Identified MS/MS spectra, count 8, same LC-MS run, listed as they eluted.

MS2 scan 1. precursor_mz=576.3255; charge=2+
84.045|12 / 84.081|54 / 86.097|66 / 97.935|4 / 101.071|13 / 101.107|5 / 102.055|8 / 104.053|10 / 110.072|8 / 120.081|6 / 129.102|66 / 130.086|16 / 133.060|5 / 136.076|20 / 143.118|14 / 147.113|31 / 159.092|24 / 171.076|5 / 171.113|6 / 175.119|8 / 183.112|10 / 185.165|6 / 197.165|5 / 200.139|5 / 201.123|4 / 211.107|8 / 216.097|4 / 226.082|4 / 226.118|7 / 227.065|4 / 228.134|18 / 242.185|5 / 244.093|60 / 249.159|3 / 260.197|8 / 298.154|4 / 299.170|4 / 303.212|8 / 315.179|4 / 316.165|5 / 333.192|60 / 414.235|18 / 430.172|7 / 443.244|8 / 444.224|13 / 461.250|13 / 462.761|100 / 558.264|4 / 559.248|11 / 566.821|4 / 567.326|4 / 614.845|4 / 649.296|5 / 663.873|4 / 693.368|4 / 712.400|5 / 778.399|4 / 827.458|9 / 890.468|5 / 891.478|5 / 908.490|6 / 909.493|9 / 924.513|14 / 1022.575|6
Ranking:
1) LNPPQVVQEK (strong)
Chemical formula: C51H86N14O16 | Error: +1.6 ppm | Precursor neutral mass: 1150.636 Da | Residues the ladder does not order: L1-N2, P4-E9
Annotation: 462.761 (y8(2+)), 86.097 (L/I immonium), 129.102 (y1-18), 84.081 (K-17 immonium), 147.113 (y1), 414.235 (y7(2+)), 228.134 (b2), 130.086 (y1-17), 924.513 (y8), 101.071 (Q immonium), 84.045 (E-18 immonium), 827.458 (y7), 211.107 (b2-17), 102.055 (E immonium), 200.139 (a2), 101.107 (K immonium), 712.400 (y6-18)

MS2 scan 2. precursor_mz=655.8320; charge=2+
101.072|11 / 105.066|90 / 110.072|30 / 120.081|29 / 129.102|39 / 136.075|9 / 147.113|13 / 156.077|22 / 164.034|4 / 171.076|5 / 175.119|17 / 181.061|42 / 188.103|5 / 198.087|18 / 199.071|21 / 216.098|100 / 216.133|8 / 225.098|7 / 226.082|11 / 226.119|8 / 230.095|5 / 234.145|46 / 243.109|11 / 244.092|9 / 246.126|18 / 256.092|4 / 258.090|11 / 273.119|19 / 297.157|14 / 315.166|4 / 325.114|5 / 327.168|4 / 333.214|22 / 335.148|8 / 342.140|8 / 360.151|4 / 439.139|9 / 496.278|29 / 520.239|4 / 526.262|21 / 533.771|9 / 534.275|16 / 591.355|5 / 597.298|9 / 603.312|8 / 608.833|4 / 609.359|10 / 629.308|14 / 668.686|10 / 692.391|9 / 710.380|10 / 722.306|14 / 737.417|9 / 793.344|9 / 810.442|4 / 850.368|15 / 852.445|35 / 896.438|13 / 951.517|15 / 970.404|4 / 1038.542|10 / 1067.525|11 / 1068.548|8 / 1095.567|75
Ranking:
1) SQGSVDQIYVSK (very strong)
Chemical formula: C56H91N15O21 | Error: -1.5 ppm | Precursor neutral mass: 1309.649 Da | Residues the ladder does not order: S1-Q2
Annotation: 216.098 (b2), 1095.567 (y10), 234.145 (y2), 129.102 (y1-18), 852.445 (y7), 496.278 (y4), 333.214 (y3), 199.071 (b2-17), 273.119 (b3), 198.087 (b2-18), 951.517 (y8), 147.113 (y1), 101.072 (Q immonium), 1038.542 (y9), 609.359 (y5), 737.417 (y6), 244.092 (internal DQ), 136.075 (Y immonium), 342.140 (b4-18), 603.312 (y11-18(2+)), 216.133 (y2-18), 188.103 (a2), 591.355 (y5-18), 360.151 (b4), 256.092 (b3-17), 520.239 (internal DQIY)

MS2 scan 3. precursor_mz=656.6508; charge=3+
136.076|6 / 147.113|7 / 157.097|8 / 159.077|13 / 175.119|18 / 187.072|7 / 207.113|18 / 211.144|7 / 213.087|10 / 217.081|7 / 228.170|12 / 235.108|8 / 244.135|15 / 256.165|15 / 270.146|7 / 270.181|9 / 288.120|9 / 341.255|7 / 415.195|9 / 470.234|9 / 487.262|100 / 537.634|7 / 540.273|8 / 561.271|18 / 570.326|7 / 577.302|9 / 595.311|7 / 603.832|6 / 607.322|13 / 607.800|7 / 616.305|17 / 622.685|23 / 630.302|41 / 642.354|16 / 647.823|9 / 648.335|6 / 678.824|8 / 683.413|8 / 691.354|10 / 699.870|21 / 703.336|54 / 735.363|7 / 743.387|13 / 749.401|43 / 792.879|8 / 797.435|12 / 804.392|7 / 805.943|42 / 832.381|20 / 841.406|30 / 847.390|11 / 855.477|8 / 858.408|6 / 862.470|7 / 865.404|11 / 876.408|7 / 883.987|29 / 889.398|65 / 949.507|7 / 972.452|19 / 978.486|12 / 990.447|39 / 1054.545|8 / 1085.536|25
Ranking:
1) SFKVDNSSLTGESEPQSR (very strong)
Chemical formula: C81H130N24O33 | Error: +3.7 ppm | Precursor neutral mass: 1966.931 Da | Residues the ladder does not order: S1-F2, K3-D5, N6-S8, P15-S17
Annotation: 487.262 (y4), 889.398 (y8), 703.336 (y6), 630.302 (y12-18(2+)), 990.447 (y9), 832.381 (y7), 175.119 (y1), 207.113 (a2), 616.305 (y5), 244.135 (y4(2+)), 159.077 (internal TG), 228.170 (internal KV), 978.486 (b9), 847.390 (b8-18), 865.404 (b8), 470.234 (y4-17), 288.120 (internal TGE), 577.302 (b5), 540.273 (b10(2+)), 235.108 (b2), 217.081 (internal ES), 187.072 (internal GE), 858.408 (y16-18(2+))

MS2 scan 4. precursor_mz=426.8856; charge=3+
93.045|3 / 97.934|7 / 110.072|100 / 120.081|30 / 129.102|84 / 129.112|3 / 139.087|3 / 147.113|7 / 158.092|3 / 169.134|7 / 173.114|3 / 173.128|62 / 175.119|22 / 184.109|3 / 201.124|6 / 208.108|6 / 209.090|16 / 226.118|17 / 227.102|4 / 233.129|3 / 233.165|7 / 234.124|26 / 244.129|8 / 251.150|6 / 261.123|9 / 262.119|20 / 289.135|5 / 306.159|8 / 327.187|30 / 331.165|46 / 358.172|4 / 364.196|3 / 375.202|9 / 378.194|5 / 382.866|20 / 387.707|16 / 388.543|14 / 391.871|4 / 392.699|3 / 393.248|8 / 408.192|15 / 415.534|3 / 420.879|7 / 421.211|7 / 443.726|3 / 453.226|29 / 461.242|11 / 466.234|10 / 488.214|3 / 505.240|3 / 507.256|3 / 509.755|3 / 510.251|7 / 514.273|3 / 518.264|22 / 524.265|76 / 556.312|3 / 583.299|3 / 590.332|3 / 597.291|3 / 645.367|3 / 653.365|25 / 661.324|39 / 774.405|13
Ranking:
1) DKNFLHAFMR (very strong)
Chemical formula: C58H87N17O14S | Error: +0.8 ppm | Precursor neutral mass: 1277.635 Da | Residues the ladder does not order: none
Annotation: 110.072 (H immonium), 524.265 (y4), 331.165 (y5(2+)), 661.324 (y5), 120.081 (F immonium), 453.226 (y3), 234.124 (internal NF-28), 175.119 (y1), 518.264 (y8(2+)), 262.119 (internal NF), 226.118 (b2-18), 387.707 (y6(2+)), 388.543 (y9(3+)), 774.405 (y6), 461.242 (y7(2+)), 375.202 (internal NFL), 306.159 (y2), 244.129 (b2), 421.211 (precursor-17(3+)), 420.879 (precursor-18(3+)), 251.150 (internal LH), 378.194 (b6(2+)), 289.135 (y2-17), 227.102 (b2-17), 358.172 (b3), 505.240 (b4), 488.214 (b4-17), 509.755 (y8-17(2+)), 158.092 (y1-17), 129.112 (R immonium)

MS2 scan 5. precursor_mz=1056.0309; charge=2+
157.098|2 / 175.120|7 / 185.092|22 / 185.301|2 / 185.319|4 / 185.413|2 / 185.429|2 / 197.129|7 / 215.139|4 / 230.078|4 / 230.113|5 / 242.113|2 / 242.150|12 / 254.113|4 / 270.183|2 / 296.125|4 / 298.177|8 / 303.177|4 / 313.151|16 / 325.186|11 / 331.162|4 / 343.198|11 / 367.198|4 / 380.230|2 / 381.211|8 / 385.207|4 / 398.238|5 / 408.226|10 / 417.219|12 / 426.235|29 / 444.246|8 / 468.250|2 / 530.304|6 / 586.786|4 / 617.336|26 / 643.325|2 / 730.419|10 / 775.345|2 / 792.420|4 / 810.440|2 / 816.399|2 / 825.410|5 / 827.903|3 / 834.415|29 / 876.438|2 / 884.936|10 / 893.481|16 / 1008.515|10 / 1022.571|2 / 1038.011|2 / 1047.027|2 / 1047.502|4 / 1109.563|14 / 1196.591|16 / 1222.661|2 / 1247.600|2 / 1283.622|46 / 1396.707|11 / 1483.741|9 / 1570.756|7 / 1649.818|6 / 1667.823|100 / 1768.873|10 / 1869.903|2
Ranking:
1) GALTTPSSLSSTDYLSLNQR (very strong)
Chemical formula: C89H147N25O34 | Error: -3.3 ppm | Precursor neutral mass: 2110.047 Da | Residues the ladder does not order: G1-L3
Annotation: 1667.823 (y15), 1283.622 (y11), 834.415 (y15(2+)), 426.235 (b5-18), 617.336 (y5), 185.092 (internal PS), 893.481 (y7), 1196.591 (y10), 1109.563 (y9), 242.150 (b3), 417.219 (y3), 343.198 (b4), 325.186 (b4-18), 1396.707 (y12), 884.936 (y16(2+)), 730.419 (y6), 1768.873 (y16), 1008.515 (y8), 1483.741 (y13), 444.246 (b5), 1570.756 (y14), 175.120 (y1), 197.129 (internal LT-18), 530.304 (y4), 1649.818 (y15-18), 825.410 (y15-18(2+)), 303.177 (y2), 215.139 (internal LT), 385.207 (internal PSSL), 876.438 (y16-17(2+)), 157.098 (internal PS-28), 1047.027 (precursor-18(2+)), 810.440 (b9-18), 1869.903 (y17)

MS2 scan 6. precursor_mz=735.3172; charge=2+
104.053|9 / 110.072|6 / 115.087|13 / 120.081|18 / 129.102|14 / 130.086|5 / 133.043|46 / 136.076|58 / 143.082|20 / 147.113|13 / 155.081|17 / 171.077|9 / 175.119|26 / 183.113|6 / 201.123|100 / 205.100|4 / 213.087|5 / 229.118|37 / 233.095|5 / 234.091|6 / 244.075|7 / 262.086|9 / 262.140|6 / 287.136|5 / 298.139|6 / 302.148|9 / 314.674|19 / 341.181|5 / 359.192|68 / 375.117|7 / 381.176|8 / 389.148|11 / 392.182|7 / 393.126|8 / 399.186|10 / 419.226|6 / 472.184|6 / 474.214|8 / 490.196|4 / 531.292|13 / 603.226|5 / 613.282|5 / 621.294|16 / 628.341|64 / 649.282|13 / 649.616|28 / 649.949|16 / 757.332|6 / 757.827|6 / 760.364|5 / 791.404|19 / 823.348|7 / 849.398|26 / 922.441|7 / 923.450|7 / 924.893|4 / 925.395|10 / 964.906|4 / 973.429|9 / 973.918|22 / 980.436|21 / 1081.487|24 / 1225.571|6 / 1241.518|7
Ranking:
1) DLC(cam)TMIDFDPDK (very strong)
Chemical formula: C62H96N14O23S2 | Error: -1.1 ppm | Precursor neutral mass: 1468.620 Da | Residues the ladder does not order: D1-L2, I6-D7, F8-D9
Annotation: 201.123 (a2), 359.192 (y3), 133.043 (C(cam) immonium), 229.118 (b2), 849.398 (y7), 1081.487 (y9), 980.436 (y8), 120.081 (F immonium), 621.294 (y5), 129.102 (y1-18), 147.113 (y1), 389.148 (b3), 104.053 (M immonium), 393.126 (internal C(cam)TM), 1241.518 (y10), 375.117 (internal C(cam)TM-18), 472.184 (b4-18), 262.140 (y2), 341.181 (y3-18), 130.086 (y1-17), 603.226 (b5-18), 490.196 (b4)

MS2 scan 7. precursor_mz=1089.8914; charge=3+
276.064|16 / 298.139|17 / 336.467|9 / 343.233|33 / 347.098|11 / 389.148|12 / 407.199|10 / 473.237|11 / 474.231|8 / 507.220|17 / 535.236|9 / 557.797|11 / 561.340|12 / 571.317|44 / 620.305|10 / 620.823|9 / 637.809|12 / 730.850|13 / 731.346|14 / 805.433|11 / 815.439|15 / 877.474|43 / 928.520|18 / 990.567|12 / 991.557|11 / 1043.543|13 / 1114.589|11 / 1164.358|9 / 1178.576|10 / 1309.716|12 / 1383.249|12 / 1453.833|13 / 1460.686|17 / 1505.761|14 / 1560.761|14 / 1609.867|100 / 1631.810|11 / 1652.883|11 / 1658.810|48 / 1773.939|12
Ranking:
1) RIETAPFLDAC(cam)GEVVPFFDLLGSTAFAPVK (strong)
Chemical formula: C152H231N35O43S | Error: -5.0 ppm | Precursor neutral mass: 3266.652 Da | Residues the ladder does not order: R1-A5, P6-F7, G12-E13, P16-L20, G22-A25, F26-A27, P28-K30
Annotation: 1609.867 (y15), 1658.810 (b15), 571.317 (b5), 877.474 (y9), 343.233 (y3), 928.520 (b8), 1460.686 (b13), 507.220 (internal PFFD), 815.439 (b7), 731.346 (b13(2+) M+1), 1043.543 (b9), 730.850 (b13(2+)), 990.567 (y10), 561.340 (y5), 637.809 (b11(2+)), 805.433 (y15(2+)), 557.797 (b10(2+)), 347.098 (internal DAC(cam)), 473.237 (internal PFLD), 1114.589 (b10), 620.305 (internal PFFDL)

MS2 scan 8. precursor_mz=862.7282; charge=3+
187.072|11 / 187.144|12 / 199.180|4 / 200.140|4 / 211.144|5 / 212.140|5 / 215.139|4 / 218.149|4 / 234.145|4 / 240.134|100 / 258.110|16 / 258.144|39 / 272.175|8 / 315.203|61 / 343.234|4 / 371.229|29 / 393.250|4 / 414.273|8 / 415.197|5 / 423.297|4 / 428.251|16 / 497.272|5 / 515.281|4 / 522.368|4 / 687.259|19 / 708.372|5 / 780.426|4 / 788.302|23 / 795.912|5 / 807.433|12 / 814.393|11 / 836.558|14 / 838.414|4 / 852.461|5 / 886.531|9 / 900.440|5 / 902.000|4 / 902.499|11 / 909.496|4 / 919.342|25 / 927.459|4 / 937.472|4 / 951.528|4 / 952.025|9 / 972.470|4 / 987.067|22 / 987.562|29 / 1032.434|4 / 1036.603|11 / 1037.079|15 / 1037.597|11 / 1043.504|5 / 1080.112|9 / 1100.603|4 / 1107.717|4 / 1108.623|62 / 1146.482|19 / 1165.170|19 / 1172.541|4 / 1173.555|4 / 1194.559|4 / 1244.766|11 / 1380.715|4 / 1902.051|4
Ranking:
1) LWDPPVVEEEFVNLMTGC(cam)C(cam)YK (strong)
Chemical formula: C116H172N26O35S3 | Error: -0.5 ppm | Precursor neutral mass: 2585.163 Da | Residues the ladder does not order: L1-D3, P4-V6, F11-V12, G17-K21
Annotation: 919.342 (y7), 788.302 (y6), 687.259 (y5), 1146.482 (y9), 807.433 (b7), 272.175 (a2), 415.197 (b3), 708.372 (b6), 1194.559 (b10), 1032.434 (y8)

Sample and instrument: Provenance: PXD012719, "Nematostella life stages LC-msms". The sample comes from Nematostella vectensis. Proteins were proteolysed with trypsin. The peptide ions were fragmented by HCD; the mass spectrometer was Q Exactive.